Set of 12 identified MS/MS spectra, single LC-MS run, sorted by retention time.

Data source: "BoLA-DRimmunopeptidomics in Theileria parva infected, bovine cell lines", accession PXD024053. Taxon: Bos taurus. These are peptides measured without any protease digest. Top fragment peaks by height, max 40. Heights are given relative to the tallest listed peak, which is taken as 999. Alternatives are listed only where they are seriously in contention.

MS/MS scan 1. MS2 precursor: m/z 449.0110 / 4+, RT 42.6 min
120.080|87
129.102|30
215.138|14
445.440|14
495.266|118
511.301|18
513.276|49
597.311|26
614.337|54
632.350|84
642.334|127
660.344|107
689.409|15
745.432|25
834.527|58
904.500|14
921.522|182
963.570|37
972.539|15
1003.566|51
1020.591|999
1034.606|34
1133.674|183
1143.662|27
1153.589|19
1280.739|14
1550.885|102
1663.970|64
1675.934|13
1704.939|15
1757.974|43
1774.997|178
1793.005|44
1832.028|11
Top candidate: EIRNFLGEKYIRRV
Match probability: 0.99
Modifications: none; Bonds covered: 8 of 13
Peak annotations: 1020.591 (y8), 1133.674 (y9), 642.334 (b5-H2O), 495.266 (b4-H2O), 660.344 (b5), 1550.885 (y12), 120.080 (F immonium), 632.350 (a5), 1663.970 (y13), 834.527 (y6), 1003.566 (y8-NH3), 513.276 (b4), 1793.005 (precursor), 963.570 (y7), 689.409 (y5-NH3), 1280.739 (y10), 215.138 (a2), 1675.934 (b13)

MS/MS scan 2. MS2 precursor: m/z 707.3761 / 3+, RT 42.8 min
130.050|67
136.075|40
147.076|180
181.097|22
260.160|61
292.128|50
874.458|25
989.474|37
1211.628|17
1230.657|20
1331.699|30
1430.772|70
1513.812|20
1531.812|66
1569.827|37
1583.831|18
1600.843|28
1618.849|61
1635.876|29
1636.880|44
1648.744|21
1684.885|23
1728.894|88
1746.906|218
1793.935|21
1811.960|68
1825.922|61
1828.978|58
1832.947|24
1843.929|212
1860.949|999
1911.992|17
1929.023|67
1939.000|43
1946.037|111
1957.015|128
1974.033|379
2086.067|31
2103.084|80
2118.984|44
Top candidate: YQQQGRLDKLTVTSQNLQ
Match probability: 0.99
Modifications: none; Bonds covered: 11 of 17
Peak annotations: 1860.949 (b16), 1974.033 (b17), 1746.906 (b15), 1843.929 (b16-NH3), 147.076 (y1), 1946.037 (a17), 1728.894 (b15-H2O), 1430.772 (b12), 1811.960 (y16-NH3), 130.050 (y1-NH3), 1531.812 (b13), 1618.849 (b14), 260.160 (y2), 1828.978 (y16), 292.128 (b2), 136.075 (Y immonium), 989.474 (b8), 1331.699 (b11), 1600.843 (b14-H2O), 874.458 (b7), 1832.947 (a16), 1230.657 (b10), 1513.812 (b13-H2O)

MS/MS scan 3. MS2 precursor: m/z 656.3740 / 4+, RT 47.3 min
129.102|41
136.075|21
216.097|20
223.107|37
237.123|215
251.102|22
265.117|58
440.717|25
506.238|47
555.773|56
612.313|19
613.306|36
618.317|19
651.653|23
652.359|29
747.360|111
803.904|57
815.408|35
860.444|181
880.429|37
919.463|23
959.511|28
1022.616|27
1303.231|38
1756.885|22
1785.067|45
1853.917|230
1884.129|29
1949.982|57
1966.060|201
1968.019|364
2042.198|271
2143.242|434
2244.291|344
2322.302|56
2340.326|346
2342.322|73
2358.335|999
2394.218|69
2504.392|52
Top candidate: TYNTTSAVTVKSAIRRLKELKDQ
Match probability: 0.90
Modifications: none; Bonds covered: 6 of 22
Peak annotations: 2358.335 (y21), 2143.242 (y19), 2340.326 (y21-H2O), 2244.291 (y20), 2042.198 (y18), 237.123 (a2), 265.117 (b2), 2504.392 (y22-NH3), 1785.067 (y15), 1884.129 (y16), 136.075 (Y immonium), 216.097 (int. NT), 618.317 (b12-H2O²⁺)
Likely co-fragmented peptide: SYLIHEHMVITDRIEN, 3+, precursor 657.33. Ions: 251.102 (b2), 747.360 (y6), 860.444 (y7), 880.429 (b7), 959.511 (y8)

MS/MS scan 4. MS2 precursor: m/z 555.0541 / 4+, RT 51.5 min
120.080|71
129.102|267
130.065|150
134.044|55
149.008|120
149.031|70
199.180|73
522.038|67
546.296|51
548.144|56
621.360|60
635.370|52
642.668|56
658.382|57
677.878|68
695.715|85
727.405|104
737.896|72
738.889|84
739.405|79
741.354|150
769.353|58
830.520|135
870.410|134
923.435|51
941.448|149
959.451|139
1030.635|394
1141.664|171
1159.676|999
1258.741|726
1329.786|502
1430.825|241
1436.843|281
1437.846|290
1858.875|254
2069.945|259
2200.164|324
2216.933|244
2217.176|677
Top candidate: EDLRSWTAVETVAQISKRK
Match probability: 0.90
Modifications: none; Bonds covered: 7 of 18
Peak annotations: 1159.676 (y10), 1258.741 (y11), 1329.786 (y12), 1030.635 (y9), 129.102 (y1-H2O), 1430.825 (y13), 1141.664 (y10-H2O), 941.448 (b8-H2O), 959.451 (b8), 830.520 (y7), 870.410 (b7-H2O), 621.360 (y11-NH3²⁺), 769.353 (b6-H2O), 658.382 (y17³⁺)

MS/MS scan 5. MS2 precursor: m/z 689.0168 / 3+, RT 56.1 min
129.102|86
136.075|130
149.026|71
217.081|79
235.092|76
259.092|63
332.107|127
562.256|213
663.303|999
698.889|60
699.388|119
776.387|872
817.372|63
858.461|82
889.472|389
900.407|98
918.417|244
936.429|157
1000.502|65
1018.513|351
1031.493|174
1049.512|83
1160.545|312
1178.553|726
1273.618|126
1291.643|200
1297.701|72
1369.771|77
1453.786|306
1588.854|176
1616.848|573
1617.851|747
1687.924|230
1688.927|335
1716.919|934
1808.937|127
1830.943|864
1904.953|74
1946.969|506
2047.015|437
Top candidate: SRPGLGEPRFISVGYVDDT
Match probability: 0.90
Modifications: none; Bonds covered: 6 of 18
Peak annotations: 1830.943 (b17), 1617.851 (b15 13C), 1616.848 (b15), 1453.786 (b14), 136.075 (Y immonium), 332.107 (y3-H2O), 858.461 (b16²⁺), 217.081 (y2-H2O), 235.092 (y2), 1297.701 (b12), 698.889 (b13²⁺)
Likely co-fragmented peptide: EEYGKIDTIEIITDRQSG, 3+, precursor 689.68. Ions: 259.092 (b2), 562.256 (y5), 663.303 (y6), 776.387 (y7), 889.472 (y8), 936.429 (b8), 1018.513 (y9), 1049.512 (b9), 1178.553 (b10), 1291.643 (b11), 1588.854 (y14), 1808.937 (y16), 1904.953 (b16)

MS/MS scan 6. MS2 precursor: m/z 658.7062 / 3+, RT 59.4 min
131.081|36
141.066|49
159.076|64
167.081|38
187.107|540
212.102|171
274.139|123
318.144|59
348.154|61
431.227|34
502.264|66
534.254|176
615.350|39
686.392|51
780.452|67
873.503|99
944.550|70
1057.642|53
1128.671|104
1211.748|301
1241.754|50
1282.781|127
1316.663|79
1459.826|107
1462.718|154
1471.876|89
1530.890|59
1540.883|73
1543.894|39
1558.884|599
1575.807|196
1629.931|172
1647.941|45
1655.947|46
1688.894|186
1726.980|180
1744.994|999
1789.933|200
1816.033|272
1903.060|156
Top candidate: ASAPGYLAIAKKVAVPYSPA
Match probability: 0.90
Modifications: none; Bonds covered: 7 of 19; Protein match: Carboxypeptidase E (CPE, P04836)
Peak annotations: 1744.994 (y17), 187.107 (y2), 1816.033 (y18), 1726.980 (y17-H2O), 534.254 (y5), 1629.931 (y16-H2O), 212.102 (b3-H2O), 1903.060 (y19), 274.139 (y3), 502.264 (int. PGYLA), 159.076 (b2), 348.154 (int. PYS), 318.144 (int. PGY), 141.066 (b2-H2O), 1647.941 (y16), 615.350 (int. PGYLAI), 131.081 (a2), 431.227 (int. PGYL)

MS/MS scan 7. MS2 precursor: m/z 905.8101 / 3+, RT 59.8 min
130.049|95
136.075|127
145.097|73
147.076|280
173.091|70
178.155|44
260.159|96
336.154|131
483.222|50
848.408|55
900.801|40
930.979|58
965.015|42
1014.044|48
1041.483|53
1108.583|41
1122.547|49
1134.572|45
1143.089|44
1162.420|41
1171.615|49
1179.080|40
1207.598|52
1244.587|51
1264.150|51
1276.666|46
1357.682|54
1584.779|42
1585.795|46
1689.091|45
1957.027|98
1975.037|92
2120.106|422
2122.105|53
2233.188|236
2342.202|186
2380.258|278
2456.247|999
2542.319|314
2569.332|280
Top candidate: TAYFLYQQQGRLDKLTVTSQNLQ
Match probability: 0.90
Modifications: none; Bonds covered: 9 of 22
Peak annotations: 2456.247 (b21), 2120.106 (y18), 147.076 (y1), 2569.332 (b22), 2380.258 (y20), 2233.188 (y19), 2342.202 (b20), 336.154 (b3), 136.075 (Y immonium), 1957.027 (y17), 260.159 (y2), 130.049 (y1-NH3), 145.097 (a2), 173.091 (b2), 483.222 (b4), 1171.615 (b20²⁺), 1276.666 (b22-NH3²⁺), 1585.795 (b13 13C), 1584.779 (b13), 1108.583 (y19-NH3²⁺)

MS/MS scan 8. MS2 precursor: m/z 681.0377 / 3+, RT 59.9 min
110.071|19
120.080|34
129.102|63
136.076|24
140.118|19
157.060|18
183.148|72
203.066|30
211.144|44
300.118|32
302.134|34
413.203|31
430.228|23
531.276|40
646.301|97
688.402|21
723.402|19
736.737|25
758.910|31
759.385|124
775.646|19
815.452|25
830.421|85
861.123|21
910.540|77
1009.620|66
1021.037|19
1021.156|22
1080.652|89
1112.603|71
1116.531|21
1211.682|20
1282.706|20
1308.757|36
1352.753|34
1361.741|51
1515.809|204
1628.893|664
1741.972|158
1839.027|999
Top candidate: SDPILYRPVAVALDTKGPE
Match probability: 0.99
Modifications: none; Bonds covered: 12 of 18
Peak annotations: 1839.027 (y17), 1628.893 (y15), 1515.809 (y14), 1741.972 (y16), 759.385 (y7), 646.301 (y6), 830.421 (y8), 183.148 (int. PI-CO), 1112.603 (b10), 211.144 (int. PI), 531.276 (y5), 1352.753 (y13), 302.134 (y3), 300.118 (b3), 413.203 (b4), 203.066 (b2), 136.076 (Y immonium), 430.228 (y4), 1282.706 (b12), 1211.682 (b11)

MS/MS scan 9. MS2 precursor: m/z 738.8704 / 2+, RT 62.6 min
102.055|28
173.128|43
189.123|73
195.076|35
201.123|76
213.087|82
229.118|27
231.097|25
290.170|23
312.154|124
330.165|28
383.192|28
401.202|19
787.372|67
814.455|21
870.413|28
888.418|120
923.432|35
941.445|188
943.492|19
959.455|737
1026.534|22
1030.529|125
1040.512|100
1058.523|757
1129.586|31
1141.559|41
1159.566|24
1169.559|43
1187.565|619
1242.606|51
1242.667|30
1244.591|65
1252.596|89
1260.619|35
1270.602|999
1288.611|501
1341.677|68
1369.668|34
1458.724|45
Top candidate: EDLRSWTAVETVA
Match probability: 0.99
Modifications: none; Bonds covered: 6 of 12
Peak annotations: 1270.602 (b11-H2O), 1058.523 (b9), 959.455 (b8), 1187.565 (b10), 1288.611 (b11), 941.445 (b8-H2O), 1030.529 (a9), 888.418 (b7), 1040.512 (b9-H2O), 213.087 (int. ET-H2O), 201.123 (int. TV), 189.123 (y2), 787.372 (b6), 173.128 (int. TV-CO), 1169.559 (b10-H2O), 1260.619 (a11), 1369.668 (b12-H2O), 870.413 (b7-H2O), 330.165 (a3), 102.055 (a1), 229.118 (int. DL), 231.097 (int. ET), 1159.566 (a10), 290.170 (y3), 401.202 (y4-H2O)

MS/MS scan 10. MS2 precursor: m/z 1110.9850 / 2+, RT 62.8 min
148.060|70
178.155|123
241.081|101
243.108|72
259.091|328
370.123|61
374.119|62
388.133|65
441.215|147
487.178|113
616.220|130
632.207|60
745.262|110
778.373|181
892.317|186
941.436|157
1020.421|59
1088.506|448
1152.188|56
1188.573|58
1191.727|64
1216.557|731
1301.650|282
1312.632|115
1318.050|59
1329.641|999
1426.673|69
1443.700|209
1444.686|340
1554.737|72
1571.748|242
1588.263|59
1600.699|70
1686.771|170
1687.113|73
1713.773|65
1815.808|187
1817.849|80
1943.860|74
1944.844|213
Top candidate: ESYELRYFQINQDEEEE
Match probability: 0.99
Modifications: none; Bonds covered: 11 of 16; Protein match: Large ribosomal subunit protein eL22 (RPL22, A0AAA9SFF8)
Peak annotations: 1329.641 (b10), 1216.557 (b9), 1088.506 (b8), 259.091 (y2-H2O), 1301.650 (a10), 1571.748 (b12), 1944.844 (b15), 1443.700 (b11), 1815.808 (b14), 892.317 (y7), 778.373 (b6), 1686.771 (b13), 941.436 (b7), 1312.632 (b10-NH3), 487.178 (int. NQDE), 1554.737 (b12-NH3), 243.108 (int. NQ), 148.060 (y1), 1426.673 (b11-NH3), 388.133 (y3-H2O), 374.119 (int. DEE), 632.207 (y5-H2O), 1188.573 (a9)

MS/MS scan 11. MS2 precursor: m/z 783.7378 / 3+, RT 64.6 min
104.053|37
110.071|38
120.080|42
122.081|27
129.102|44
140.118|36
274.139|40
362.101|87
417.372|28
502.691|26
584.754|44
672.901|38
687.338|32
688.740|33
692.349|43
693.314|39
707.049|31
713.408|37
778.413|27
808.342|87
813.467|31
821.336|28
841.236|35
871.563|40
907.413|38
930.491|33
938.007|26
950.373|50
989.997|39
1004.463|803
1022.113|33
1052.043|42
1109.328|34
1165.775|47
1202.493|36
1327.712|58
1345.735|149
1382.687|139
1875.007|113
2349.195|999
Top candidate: DDMISTLKKISIPVDTSNRDT
Match probability: 0.90
Modifications: none; Bonds covered: 7 of 20; Protein match: T-complex protein 1 subunit gamma (CCT3, Q3T0K2)
Peak annotations: 2349.195 (precursor), 1004.463 (y9), 1345.735 (b12), 1875.007 (y17), 362.101 (b3), 808.342 (y7), 1327.712 (b12-H2O), 693.314 (y6), 907.413 (y8), 104.053 (M immonium), 707.049 (y19³⁺), 938.007 (y17²⁺)

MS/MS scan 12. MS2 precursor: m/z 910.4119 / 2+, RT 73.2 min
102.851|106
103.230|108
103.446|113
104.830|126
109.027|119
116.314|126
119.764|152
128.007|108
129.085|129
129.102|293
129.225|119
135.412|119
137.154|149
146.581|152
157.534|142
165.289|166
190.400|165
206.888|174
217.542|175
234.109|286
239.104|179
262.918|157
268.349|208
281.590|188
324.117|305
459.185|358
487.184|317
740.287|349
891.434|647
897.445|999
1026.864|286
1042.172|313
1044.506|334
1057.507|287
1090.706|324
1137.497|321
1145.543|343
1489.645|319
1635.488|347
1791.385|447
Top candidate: (pyro)-QDPYSTTFSSFSRVTN
Match probability: 0.90
Modifications: cyclisation to pyroglutamate on the N-terminus; Bonds covered: 6 of 15; Protein match: TBC1 domain family member 17 (TBC1D17, F1N196)
Peak annotations: 897.445 (y8), 459.185 (a4), 1145.543 (y10), 1044.506 (y9), 487.184 (b4), 324.117 (b3), 234.109 (y2)